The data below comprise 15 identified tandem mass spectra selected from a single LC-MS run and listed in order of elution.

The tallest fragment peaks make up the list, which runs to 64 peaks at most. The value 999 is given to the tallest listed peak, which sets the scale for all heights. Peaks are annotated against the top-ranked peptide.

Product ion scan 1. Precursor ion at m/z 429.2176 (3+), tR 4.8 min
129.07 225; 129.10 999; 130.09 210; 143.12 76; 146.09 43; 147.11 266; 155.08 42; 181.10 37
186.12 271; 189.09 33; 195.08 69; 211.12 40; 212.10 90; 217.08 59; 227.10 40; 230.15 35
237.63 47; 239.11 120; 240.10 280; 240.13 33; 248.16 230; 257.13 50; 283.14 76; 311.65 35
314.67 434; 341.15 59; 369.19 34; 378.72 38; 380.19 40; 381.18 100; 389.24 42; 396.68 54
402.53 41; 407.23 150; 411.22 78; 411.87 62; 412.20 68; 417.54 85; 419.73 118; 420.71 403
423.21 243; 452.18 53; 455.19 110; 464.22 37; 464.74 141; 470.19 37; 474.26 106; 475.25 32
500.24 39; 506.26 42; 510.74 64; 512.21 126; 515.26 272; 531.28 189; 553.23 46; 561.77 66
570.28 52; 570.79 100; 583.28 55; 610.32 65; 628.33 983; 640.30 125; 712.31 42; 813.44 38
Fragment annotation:
y1 +K 147.11
y2 +T 248.16
y4 +PE 474.26
y4++ 237.63
y5 +G 531.28
y6 +P 628.33
y6++ 314.67
y7++ +K 378.72
y8++ +G 407.23
y9++ +D 464.74
y10++ +T 515.26
b2 +QQ 257.13
y1-H2O 129.10
y1-NH3 130.09
y2-H2O 230.15
y6-H2O 610.32
y10-H2O++ 506.26
y11-NH3++ 570.79
b2-H2O 239.11
b2-NH3 240.10
b3-NH3 341.15
b4-H2O 455.19
b5-H2O 512.21
b6-H2O 640.30
b7-H2O++ 369.19
b10-H2O++ 510.74
parent-H2O+++ 423.21
internal-PG 155.08
internal-GK 186.12
internal-TD-CO 189.09
internal-TD 217.08
internal-PE 227.10
internal-PGPE 381.18
Proposed sequence: QQTDGKPGPETK
How sure: 99%

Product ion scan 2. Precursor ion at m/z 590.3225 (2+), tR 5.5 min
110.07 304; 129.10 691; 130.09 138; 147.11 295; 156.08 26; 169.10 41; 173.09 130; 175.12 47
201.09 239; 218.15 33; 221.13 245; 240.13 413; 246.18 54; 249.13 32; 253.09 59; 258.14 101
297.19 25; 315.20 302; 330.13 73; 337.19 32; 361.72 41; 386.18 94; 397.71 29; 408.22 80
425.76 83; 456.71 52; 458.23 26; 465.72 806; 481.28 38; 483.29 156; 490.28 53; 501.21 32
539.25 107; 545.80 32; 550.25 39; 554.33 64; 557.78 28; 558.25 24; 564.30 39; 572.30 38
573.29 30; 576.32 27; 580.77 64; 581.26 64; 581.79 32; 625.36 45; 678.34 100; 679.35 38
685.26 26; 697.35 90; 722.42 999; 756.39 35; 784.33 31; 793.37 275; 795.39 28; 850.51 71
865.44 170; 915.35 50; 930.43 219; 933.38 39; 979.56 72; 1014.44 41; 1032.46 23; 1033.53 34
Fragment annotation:
y1 +K 147.11
y2 +A 218.15
y3 +P 315.20
y5 +PA 483.29
y6 +A 554.33
y7 +A 625.36
y8 +P 722.42
y8++ 361.72
y9 +K 850.51
y9++ 425.76
y10 +E 979.56
y10++ 490.28
b2 +AE 201.09
b3 +E 330.13
b4 +K 458.23
b7 +PAA 697.35
b8++ +P 397.71
b9 +A 865.44
b11 +PA 1033.53
y1-H2O 129.10
y1-NH3 130.09
y10-H2O++ 481.28
y11-H2O++ 545.80
b7-H2O 679.35
a2 173.09
internal-PA 169.10
internal-PAA 240.13
internal-EK 258.14
internal-PAAP 337.19
internal-PAAPA 408.22
Proposed sequence: AEEKPAAPAPAK
How sure: 99%
Likely also present: TFHDNSSGSVK, charge 2, m/z 589.78; its peaks: y2 246.18, b2 249.13, b3 386.18, b4 501.21, y6 564.30, y7 678.34, y8 793.37, y9 930.43

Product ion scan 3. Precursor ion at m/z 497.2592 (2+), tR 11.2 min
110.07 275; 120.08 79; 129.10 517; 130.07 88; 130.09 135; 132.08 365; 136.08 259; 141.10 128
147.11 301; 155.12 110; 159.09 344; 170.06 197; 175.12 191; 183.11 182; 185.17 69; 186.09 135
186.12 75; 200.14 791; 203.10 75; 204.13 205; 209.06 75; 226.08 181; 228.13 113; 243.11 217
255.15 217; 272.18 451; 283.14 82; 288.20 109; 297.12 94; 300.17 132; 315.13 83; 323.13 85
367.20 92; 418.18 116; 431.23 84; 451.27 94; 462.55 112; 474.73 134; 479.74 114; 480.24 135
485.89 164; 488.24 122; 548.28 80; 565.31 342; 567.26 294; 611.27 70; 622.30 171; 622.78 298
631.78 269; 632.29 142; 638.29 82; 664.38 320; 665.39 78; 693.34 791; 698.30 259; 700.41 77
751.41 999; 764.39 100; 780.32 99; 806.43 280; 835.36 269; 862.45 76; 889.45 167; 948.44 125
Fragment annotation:
y1 +R 175.12
y2 +L 288.20
y3 +Y 451.27
y4 +N 565.31
y5 +V 664.38
y6 +S 751.41
b2 +NQ 243.11
y4-NH3 548.28
y6-H2O++ 367.20
y7-NH3 862.45
y7-H2O++ 431.23
b2-NH3 226.08
Y immonium 136.08
Proposed sequence: NQSVNYLR
How sure: 99%
Likely also present: NLEGQLHSDEYGK, charge 3, m/z 497.24; its peaks: y1 147.11, y2 204.13, b2 228.13, y5 611.27, y6 698.30, y7 835.36, y8 948.44

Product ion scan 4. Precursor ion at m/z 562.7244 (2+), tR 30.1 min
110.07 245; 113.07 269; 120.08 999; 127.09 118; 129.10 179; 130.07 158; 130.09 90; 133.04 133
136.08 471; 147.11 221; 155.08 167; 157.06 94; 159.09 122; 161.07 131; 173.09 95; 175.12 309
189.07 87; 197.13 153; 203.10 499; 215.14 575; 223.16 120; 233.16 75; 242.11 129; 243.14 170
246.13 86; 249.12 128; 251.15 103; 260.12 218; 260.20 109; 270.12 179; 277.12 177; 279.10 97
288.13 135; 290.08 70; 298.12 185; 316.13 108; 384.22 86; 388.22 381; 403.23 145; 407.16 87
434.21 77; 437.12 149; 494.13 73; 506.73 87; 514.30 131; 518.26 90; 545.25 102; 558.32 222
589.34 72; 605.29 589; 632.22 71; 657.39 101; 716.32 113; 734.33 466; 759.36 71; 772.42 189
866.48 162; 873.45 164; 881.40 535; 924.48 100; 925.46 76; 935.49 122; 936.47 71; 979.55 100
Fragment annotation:
y2 +PS 203.10
y3 +G 260.12
y4 +M[Oxidation] 407.16
b2 +EW 316.13
y3-H2O 242.11
b2-H2O 298.12
a2 288.13
C(cam) immonium 133.04
W immonium 159.09
Proposed sequence: EWLC[Carbamidomethyl]EM[Oxidation]GPS
How sure: 90%

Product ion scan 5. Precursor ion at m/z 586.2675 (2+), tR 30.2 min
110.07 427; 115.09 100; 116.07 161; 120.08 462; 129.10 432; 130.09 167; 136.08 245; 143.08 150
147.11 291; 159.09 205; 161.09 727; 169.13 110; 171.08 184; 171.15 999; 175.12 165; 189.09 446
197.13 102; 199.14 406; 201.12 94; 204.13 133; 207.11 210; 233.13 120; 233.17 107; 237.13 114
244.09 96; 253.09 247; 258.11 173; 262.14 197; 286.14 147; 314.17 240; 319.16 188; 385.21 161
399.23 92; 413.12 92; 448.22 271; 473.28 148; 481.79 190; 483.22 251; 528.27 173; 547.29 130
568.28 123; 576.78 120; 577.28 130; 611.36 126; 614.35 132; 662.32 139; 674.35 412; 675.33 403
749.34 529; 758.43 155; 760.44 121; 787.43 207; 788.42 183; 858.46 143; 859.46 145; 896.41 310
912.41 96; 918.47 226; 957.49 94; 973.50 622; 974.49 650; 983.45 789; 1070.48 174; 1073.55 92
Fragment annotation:
y1 +K 147.11
y2 +D 262.14
y3 +W 448.22
y4 +V 547.29
y5 +D 662.32
y6 +S 749.34
y7 +F 896.41
y8 +S 983.45
y9 +S 1070.48
b2 +TS 189.09
y1-H2O 129.10
y1-NH3 130.09
y8-H2O++ 483.22
b2-H2O 171.08
b3-H2O 258.11
a2 161.09
F immonium 120.08
W immonium 159.09
Proposed sequence: TSSFSDVWDK
How sure: 99%
Likely also present: VVDALGNAIDGK, charge 2, m/z 586.32; its peaks: b2 199.14, y2 204.13, b3 314.17, y3 319.16, b4 385.21, y7 674.35, y8 787.43, y9 858.46, y10 973.50

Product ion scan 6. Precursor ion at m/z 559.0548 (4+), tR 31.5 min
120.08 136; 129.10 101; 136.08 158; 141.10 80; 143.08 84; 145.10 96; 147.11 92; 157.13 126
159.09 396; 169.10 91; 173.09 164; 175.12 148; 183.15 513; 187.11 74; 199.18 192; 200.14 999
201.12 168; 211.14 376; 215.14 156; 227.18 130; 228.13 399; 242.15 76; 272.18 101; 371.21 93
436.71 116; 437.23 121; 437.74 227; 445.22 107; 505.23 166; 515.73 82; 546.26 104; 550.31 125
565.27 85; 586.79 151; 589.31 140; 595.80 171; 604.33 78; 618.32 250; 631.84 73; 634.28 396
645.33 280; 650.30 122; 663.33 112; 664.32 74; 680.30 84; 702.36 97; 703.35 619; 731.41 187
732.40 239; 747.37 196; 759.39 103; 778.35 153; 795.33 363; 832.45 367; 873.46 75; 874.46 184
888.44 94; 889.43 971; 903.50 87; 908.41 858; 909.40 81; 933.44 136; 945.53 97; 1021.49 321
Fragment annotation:
y1 +K 147.11
y6 604.33
y8 +GA 732.40
b10++ 546.26
b11++ +V 595.80
b12++ +V 645.33
y1-H2O 129.10
y2-H2O 200.14
y2-NH3 201.12
b11-H2O++ 586.79
Proposed sequence: EEAQRPGHVSVVIVGATGDLAK
How sure: 90%

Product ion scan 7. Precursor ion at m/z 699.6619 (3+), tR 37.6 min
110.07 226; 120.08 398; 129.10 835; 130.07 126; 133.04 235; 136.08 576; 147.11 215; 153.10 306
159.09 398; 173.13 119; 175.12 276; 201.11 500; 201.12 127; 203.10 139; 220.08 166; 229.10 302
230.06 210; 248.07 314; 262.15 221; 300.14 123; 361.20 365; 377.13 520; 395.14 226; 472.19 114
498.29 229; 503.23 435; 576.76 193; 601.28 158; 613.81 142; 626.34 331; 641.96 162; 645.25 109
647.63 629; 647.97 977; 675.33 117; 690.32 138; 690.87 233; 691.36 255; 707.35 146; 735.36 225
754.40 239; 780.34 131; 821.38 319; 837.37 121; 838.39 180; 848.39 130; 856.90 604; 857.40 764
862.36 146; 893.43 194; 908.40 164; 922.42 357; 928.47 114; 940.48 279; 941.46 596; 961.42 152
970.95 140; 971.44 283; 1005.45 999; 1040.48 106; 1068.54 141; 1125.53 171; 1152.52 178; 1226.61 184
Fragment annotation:
y1 +R 175.12
y2 +S 262.15
y5 +QHV 626.34
y6 +Q 754.40
y7 +W 940.48
y8 +Q 1068.54
y10 +GT 1226.61
y10++ 613.81
y12++ +GW 735.36
y14++ +GD 821.38
y15++ +A 856.90
y16++ +M 922.42
y17++ +P 970.95
y17+++ 647.63
y15-NH3++ 848.39
a2 129.10
internal-PMA 300.14
internal-PMAGD 472.19
H immonium 110.07
W immonium 159.09
y17+++ isotope 647.97
y15++ isotope 857.40
Proposed sequence: GVPMAGDGWGTQWQQHVSR
How sure: 99%

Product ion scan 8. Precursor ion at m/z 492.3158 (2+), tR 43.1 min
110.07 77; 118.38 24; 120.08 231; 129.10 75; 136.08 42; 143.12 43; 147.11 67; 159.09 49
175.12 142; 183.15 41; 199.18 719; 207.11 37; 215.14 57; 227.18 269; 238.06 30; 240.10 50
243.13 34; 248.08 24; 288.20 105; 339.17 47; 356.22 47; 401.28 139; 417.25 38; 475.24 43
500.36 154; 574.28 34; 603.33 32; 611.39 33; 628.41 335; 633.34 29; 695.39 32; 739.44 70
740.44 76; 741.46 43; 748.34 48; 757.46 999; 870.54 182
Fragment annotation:
y1 +R 175.12
y2 +L 288.20
y3 +I 401.28
y4 +V 500.36
y5 +Q 628.41
y6 +E 757.46
y7 +L 870.54
b2 +LL 227.18
b3 +E 356.22
y5-NH3 611.39
y6-H2O 739.44
a2 199.18
internal-LE-CO 215.14
internal-LE 243.13
Proposed sequence: LLEQVILR
How sure: 99%

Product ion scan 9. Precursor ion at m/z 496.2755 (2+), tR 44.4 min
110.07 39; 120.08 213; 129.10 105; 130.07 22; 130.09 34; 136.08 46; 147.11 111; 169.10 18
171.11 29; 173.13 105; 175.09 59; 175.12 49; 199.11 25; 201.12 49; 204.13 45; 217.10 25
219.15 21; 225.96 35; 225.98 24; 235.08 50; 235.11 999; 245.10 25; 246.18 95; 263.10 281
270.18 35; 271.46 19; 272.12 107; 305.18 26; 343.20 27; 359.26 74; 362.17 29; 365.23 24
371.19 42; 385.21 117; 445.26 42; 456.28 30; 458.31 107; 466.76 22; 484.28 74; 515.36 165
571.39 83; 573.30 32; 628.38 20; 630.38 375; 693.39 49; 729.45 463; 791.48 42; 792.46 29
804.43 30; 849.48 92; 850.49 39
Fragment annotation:
y1 +K 147.11
y2 +V 246.18
y3 +L 359.26
y5 +GV 515.36
y6 +D 630.38
y7 +V 729.45
y7++ 365.23
b2 +DF 263.10
b3 +V 362.17
y1-H2O 129.10
y1-NH3 130.09
b2-H2O 245.10
a2 235.11
internal-GVL 270.18
internal-VDG 272.12
internal-VDGV 371.19
internal-DGVL 385.21
F immonium 120.08
Proposed sequence: DFVDGVLVK
How sure: 99%

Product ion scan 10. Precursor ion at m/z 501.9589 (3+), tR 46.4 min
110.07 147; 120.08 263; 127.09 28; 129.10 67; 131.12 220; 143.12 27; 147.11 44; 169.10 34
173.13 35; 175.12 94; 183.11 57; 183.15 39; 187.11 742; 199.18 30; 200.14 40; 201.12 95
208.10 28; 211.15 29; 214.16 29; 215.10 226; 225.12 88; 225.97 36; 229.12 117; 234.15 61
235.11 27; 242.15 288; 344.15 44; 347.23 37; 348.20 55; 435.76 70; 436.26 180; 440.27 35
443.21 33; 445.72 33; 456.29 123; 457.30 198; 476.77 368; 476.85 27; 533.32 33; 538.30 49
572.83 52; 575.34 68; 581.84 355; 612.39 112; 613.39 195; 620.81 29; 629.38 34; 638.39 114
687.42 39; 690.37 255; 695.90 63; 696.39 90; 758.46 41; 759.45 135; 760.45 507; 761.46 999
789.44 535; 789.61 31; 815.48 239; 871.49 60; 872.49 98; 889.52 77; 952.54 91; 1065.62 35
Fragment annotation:
y1 +R 175.12
y6 687.42
y7 +A 758.46
y8 +G 815.48
y9 +H 952.54
y9++ 476.77
y10 +L 1065.62
y10++ 533.32
y11++ +P 581.84
y12++ +I 638.39
y13++ +D 695.90
b2 +LD 229.12
y11-H2O++ 572.83
y12-H2O++ 629.38
a2 201.12
internal-PLH 348.20
H immonium 110.07
y13++ isotope 696.39
Proposed sequence: LDIPLHGASVNIVR
How sure: 99%
Likely also present: DVVDDLLSK, charge 2, m/z 502.27; its peaks: y1 147.11, b2 215.10, y2 234.15, y3 347.23, y5 575.34, y6 690.37, y7 789.44

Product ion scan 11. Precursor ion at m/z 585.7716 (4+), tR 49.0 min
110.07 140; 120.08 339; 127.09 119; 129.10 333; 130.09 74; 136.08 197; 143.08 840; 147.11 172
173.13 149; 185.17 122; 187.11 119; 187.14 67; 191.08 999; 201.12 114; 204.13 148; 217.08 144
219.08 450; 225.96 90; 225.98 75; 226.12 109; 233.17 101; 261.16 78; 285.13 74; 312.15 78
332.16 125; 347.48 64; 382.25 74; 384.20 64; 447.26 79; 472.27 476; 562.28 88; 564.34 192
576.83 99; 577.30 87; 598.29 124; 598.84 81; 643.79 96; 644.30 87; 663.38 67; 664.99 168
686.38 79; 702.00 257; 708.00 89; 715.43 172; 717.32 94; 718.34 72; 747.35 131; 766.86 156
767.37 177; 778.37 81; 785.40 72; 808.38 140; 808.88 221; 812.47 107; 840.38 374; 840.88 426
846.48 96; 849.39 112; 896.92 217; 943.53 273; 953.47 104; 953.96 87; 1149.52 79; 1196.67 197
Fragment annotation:
y1 +K 147.11
y2 +G 204.13
y4 +KD 447.26
y5 +D 562.28
y7 +SE 778.37
y8 +A 849.39
y10 +HY 1149.52
y11++ +H 643.79
y12++ +F 717.32
y13++ +V 766.86
y14++ +M[Oxidation] 840.38
y15++ +I 896.92
y15+++ 598.29
y16++ +L 953.47
y17+++ +S 664.99
y18+++ +E 708.00
b2 +SM 219.08
y1-H2O 129.10
y1-NH3 130.09
y2-NH3 187.11
y14-CH4SO++ 808.38
a2 191.08
internal-SL-CO 173.13
internal-SL 201.12
internal-ES 217.08
internal-FH 285.13
internal-VFH 384.20
H immonium 110.07
F immonium 120.08
Y immonium 136.08
y13++ isotope 767.37
y14-CH4SO++ isotope 808.88
y14++ isotope 840.88
Proposed sequence: SMESLIM[Oxidation]VFHHYASEDKDGK
How sure: 99%
Likely also present: M[Oxidation]AIVKPGVPMEIVLNK, charge 3, m/z 585.67; its peaks: y2 261.16, b3 332.16, y6 715.43, b8 812.47, y7 846.48, y8 943.53, y11 1196.67

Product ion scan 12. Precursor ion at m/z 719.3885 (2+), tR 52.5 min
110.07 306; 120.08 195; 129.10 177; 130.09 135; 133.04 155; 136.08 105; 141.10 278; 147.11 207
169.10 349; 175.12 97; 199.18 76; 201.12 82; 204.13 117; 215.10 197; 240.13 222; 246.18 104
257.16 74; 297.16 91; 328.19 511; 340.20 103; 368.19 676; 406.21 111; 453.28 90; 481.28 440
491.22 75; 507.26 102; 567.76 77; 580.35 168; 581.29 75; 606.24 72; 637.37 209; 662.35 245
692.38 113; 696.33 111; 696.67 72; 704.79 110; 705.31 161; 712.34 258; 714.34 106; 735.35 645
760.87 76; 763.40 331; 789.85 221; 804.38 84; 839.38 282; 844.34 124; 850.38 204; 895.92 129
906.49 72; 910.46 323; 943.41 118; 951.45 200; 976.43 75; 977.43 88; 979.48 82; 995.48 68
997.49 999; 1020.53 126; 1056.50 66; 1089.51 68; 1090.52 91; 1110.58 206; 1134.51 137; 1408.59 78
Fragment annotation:
y1 +K 147.11
y2 +G 204.13
y7 662.35
y8 +T 763.40
y9 +F 910.46
y10 +S 997.49
y11 +L 1110.58
b2 +VD 215.10
b3 +L 328.19
y1-H2O 129.10
y1-NH3 130.09
y10-H2O 979.48
F immonium 120.08
Proposed sequence: VDLLSFTGSTNVGK
How sure: 90%

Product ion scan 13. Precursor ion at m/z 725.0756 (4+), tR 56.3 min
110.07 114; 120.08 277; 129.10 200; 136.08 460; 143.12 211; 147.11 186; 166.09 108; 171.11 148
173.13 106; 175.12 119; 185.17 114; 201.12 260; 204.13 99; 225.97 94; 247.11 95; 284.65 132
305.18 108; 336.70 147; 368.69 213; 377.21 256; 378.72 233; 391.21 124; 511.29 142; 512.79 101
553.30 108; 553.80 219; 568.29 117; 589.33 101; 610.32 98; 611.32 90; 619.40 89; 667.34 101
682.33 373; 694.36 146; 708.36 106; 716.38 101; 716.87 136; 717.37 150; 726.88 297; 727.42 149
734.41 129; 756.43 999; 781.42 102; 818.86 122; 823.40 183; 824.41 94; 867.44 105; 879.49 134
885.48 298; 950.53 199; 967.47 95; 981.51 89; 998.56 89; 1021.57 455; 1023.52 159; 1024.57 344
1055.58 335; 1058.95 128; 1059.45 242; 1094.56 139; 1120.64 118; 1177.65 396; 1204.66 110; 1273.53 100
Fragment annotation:
y1 +K 147.11
y10 1273.53
y13++ +SYL 818.86
y17++ 1058.95
b5 568.29
b5++ 284.65
b6 +N 682.33
b7 +V 781.42
b7++ 391.21
b9 +AD 967.47
y1-H2O 129.10
H immonium 110.07
Y immonium 136.08
y17++ isotope 1059.45
Proposed sequence: HILGM[Oxidation]NVADYMSYLM[Oxidation]EEDEDAYKK
How sure: 90%

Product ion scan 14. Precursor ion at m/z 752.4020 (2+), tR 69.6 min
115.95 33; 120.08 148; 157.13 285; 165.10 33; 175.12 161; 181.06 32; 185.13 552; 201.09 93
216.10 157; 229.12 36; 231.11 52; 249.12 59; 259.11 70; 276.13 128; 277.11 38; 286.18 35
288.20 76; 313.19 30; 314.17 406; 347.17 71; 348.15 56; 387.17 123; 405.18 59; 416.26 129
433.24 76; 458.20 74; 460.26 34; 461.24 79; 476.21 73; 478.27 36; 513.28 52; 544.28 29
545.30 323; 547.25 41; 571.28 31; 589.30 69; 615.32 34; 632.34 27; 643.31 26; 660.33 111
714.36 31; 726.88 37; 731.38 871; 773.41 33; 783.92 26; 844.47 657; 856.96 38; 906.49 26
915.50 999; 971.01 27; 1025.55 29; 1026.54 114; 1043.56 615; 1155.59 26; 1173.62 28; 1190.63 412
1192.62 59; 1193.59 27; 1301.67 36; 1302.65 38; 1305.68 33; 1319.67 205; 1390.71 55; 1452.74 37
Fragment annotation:
y1 +R 175.12
y2 +I 288.20
y3 +Q 416.26
y4 +E 545.30
y5 +W 731.38
y6 +L 844.47
y7 +A 915.50
y8 +Q 1043.56
y9 +F 1190.63
y10 +E 1319.67
y11 +A 1390.71
b2 +LA 185.13
b3 +E 314.17
b4 +F 461.24
b5 +Q 589.30
b6 +A 660.33
b7 +L 773.41
y5-NH3 714.36
y8-H2O 1025.55
y8-NH3 1026.54
y8-H2O++ 513.28
y9-NH3 1173.62
y10-H2O 1301.67
y10-NH3 1302.65
b5-H2O 571.28
b6-NH3 643.31
a2 157.13
a3 286.18
a4 433.24
a6 632.34
internal-AE 201.09
internal-FQ 276.13
internal-QAL 313.19
internal-FQA 347.17
internal-AEF 348.15
internal-EFQ-H2O 387.17
internal-EFQ 405.18
internal-FQAL 460.26
internal-AEFQ 476.21
F immonium 120.08
Proposed sequence: LAEFQALWEQIR
How sure: 99%

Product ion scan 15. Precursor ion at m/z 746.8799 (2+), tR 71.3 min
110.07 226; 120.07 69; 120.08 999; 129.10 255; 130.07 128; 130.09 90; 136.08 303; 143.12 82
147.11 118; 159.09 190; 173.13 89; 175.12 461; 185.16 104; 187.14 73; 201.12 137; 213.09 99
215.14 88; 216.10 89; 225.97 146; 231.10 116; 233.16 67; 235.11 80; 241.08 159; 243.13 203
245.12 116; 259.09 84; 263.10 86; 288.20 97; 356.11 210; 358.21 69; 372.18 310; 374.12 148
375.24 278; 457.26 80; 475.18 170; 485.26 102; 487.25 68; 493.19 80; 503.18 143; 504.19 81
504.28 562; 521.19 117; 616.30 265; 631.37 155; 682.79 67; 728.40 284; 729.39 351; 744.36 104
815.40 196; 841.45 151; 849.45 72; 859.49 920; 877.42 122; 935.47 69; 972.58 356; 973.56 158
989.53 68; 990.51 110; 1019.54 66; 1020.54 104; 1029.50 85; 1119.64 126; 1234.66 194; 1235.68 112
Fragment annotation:
y1 +R 175.12
y2 +L 288.20
y5 +TLE 631.37
y7 +ID 859.49
y8 +I 972.58
y9 +F 1119.64
y10 +D 1234.66
b2 +EE 259.09
b3 +D 374.12
b4 +F 521.19
y6-H2O 728.40
y6-NH3 729.39
b2-H2O 241.08
b3-H2O 356.11
b4-H2O 503.18
a2 231.10
a4 493.19
internal-TL-CO 187.14
internal-TL 215.14
internal-DF-CO 235.11
internal-LE 243.13
internal-DF 263.10
internal-TLEL 457.26
F immonium 120.08
Proposed sequence: EEDFIIDTLELR
How sure: 99%

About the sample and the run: The sample under study is from Scophthalmus maximus. Conditions of this sample: material: liver lipid droplets; time: 48 hours post-injection; treatment: PBS injection (control). The protease here was trypsin. Setup: Q Exactive HF, HCD.